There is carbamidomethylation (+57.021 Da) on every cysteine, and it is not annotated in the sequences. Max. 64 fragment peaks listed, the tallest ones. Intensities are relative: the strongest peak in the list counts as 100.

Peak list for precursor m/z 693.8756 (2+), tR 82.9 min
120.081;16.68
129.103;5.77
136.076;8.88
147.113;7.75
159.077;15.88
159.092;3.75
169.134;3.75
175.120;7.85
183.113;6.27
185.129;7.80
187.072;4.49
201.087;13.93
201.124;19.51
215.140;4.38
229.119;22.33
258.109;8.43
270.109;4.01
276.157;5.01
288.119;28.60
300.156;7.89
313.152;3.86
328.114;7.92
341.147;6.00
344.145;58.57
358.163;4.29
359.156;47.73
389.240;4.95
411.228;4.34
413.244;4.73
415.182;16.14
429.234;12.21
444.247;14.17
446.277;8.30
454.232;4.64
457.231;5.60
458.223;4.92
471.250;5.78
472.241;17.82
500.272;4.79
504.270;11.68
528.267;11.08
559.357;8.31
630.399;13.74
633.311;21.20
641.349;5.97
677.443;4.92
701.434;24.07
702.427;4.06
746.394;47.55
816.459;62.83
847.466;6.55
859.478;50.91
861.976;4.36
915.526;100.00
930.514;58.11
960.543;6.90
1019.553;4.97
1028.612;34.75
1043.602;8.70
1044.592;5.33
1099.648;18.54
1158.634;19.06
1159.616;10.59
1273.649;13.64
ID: LDDLALLEDLEK (99%)
Mods: none
Molecular formula: C61H103N13O23
Calculated mass: 1385.7290 Da
Error: +5.5 ppm
Share of listed intensity explained: 43%
Backbone bonds with an ion: 11 of 11
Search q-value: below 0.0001
Order not fixed by the main ion series: none
Identified fragments:
120.081;16.68 (none)
129.103;5.77 (y1-H2O)
136.076;8.88 (none)
147.113;7.75 (y1)
159.077;15.88 (none)
159.092;3.75 (none)
169.134;3.75 (none)
175.120;7.85 (none)
183.113;6.27 (none)
185.129;7.80 (none)
187.072;4.49 (none)
201.087;13.93 (none)
201.124;19.51 (a2)
215.140;4.38 (none)
229.119;22.33 (b2)
258.109;8.43 (none)
270.109;4.01 (none)
276.157;5.01 (y2)
288.119;28.60 (none)
300.156;7.89 (internal DLA)
313.152;3.86 (none)
328.114;7.92 (none)
341.147;6.00 (none)
344.145;58.57 (b3)
358.163;4.29 (internal LED)
359.156;47.73 (none)
389.240;4.95 (y3)
411.228;4.34 (none)
413.244;4.73 (none)
415.182;16.14 (internal DDLA)
429.234;12.21 (a4)
444.247;14.17 (none)
446.277;8.30 (none)
454.232;4.64 (none)
457.231;5.60 (b4)
458.223;4.92 (none)
471.250;5.78 (internal LLED)
472.241;17.82 (none)
500.272;4.79 (a5)
504.270;11.68 (y4)
528.267;11.08 (b5)
559.357;8.31 (none)
630.399;13.74 (none)
633.311;21.20 (y5)
641.349;5.97 (b6)
677.443;4.92 (none)
701.434;24.07 (none)
702.427;4.06 (none)
746.394;47.55 (y6)
816.459;62.83 (none)
847.466;6.55 (none)
859.478;50.91 (y7)
861.976;4.36 (none)
915.526;100.00 (none)
930.514;58.11 (y8)
960.543;6.90 (none)
1019.553;4.97 (none)
1028.612;34.75 (none)
1043.602;8.70 (y9)
1044.592;5.33 (none)
1099.648;18.54 (none)
1158.634;19.06 (y10)
1159.616;10.59 (none)
1273.649;13.64 (y11)
Likely also present: TGEAIVDAALSALR [z=2] - 159.077: b2; 175.120: y1; 288.119: b3; 359.156: b4; 472.241: b5; 559.357: y5; 701.434: y7; 816.459: y8; 915.526: y9; 1028.612: y10; 1099.648: y11

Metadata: This sample is of Mus musculus origin. Sample conditions: material: primary myoblasts; genotype: floxed control (Tnf flox); time: 2 days differentiation; extract: nuclear protein fraction. The peptides come from proteins digested with trypsin. MS2 spectra: HCD, acquired on Orbitrap Exploris 480.